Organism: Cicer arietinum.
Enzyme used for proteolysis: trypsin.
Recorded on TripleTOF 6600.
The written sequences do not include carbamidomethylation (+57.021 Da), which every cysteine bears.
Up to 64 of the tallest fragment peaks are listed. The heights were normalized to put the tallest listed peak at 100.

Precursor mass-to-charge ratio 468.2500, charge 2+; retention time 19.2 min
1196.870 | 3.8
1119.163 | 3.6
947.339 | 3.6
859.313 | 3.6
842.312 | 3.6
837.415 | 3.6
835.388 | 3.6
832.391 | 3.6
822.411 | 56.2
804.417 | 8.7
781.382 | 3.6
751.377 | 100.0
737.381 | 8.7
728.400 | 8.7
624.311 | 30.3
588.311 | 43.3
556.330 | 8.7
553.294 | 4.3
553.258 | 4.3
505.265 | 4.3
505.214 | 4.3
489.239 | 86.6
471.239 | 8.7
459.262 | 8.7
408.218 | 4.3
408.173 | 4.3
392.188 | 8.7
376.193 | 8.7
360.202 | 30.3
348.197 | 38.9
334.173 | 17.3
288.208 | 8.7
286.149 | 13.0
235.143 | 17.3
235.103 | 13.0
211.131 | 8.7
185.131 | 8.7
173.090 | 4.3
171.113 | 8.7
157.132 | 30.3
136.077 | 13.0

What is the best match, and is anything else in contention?
IAYVEGAGR - 0.99

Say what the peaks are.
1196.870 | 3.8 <?>
1119.163 | 3.6 <?>
947.339 | 3.6 <?>
859.313 | 3.6 <?>
842.312 | 3.6 <?>
837.415 | 3.6 <?>
835.388 | 3.6 <?>
832.391 | 3.6 <?>
822.411 | 56.2 <y8>
804.417 | 8.7 <y8-H2O>
781.382 | 3.6 <?>
751.377 | 100.0 <y7>
737.381 | 8.7 <?>
728.400 | 8.7 <?>
624.311 | 30.3 <?>
588.311 | 43.3 <y6>
556.330 | 8.7 <?>
553.294 | 4.3 <?>
553.258 | 4.3 <?>
505.265 | 4.3 <?>
505.214 | 4.3 <?>
489.239 | 86.6 <y5>
471.239 | 8.7 <y5-H2O>
459.262 | 8.7 <?>
408.218 | 4.3 <?>
408.173 | 4.3 <?>
392.188 | 8.7 <?>
376.193 | 8.7 <y7++>
360.202 | 30.3 <y4>
348.197 | 38.9 <b3>
334.173 | 17.3 <?>
288.208 | 8.7 <?>
286.149 | 13.0 <y3-NH3>
235.143 | 17.3 <?>
235.103 | 13.0 <?>
211.131 | 8.7 <?>
185.131 | 8.7 <b2>
173.090 | 4.3 <?>
171.113 | 8.7 <?>
157.132 | 30.3 <a2>
136.077 | 13.0 <imm(Y)>

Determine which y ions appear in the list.
y4, y5, y6, y7 and y8.

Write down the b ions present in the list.
b2 and b3.